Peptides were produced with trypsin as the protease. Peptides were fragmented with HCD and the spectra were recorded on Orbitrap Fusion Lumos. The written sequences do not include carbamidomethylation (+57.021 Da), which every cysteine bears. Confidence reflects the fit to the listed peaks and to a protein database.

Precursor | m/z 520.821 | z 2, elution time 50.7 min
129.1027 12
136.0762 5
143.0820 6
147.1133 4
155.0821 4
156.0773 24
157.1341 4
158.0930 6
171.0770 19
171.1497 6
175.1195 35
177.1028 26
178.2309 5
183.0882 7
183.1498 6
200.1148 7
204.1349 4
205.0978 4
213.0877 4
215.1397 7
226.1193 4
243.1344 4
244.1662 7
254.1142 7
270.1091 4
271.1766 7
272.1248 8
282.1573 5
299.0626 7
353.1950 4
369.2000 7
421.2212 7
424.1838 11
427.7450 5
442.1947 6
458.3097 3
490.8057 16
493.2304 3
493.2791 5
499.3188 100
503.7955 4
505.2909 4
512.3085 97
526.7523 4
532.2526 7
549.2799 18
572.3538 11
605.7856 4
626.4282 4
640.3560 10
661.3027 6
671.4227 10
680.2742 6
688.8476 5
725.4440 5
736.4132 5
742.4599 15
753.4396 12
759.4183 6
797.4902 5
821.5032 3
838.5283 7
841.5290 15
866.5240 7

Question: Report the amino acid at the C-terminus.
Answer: The residue is arginine (R).

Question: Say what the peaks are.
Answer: 158.0930: y1-NH3 | 175.1195: y1 | 200.1148: b1 | 271.1766: y2-NH3 | 282.1573: b2-NH3 | 353.1950: b3-NH3 | 458.3097: y4 | 512.3085: prec-NH3++ | 572.3538: y5 | 640.3560: b6 | 671.4227: y6 | 725.4440: a7 | 736.4132: b7-NH3 | 742.4599: y7 | 753.4396: b7 | 838.5283: a8 | 841.5290: y8 | 866.5240: b8

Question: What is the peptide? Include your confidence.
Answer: [Carbamyl]-RVAVNGLLR (90%)

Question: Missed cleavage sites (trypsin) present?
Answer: Yes, 1; the enzyme did not cut after R1.

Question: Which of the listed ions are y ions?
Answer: y1, y4, y5, y6, y7 and y8.

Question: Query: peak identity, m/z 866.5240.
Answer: Identity of m/z 866.5240: b8 - the first 8 residues (RVAVNGLL), charge 1+.

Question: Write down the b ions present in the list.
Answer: b1, b6, b7 and b8.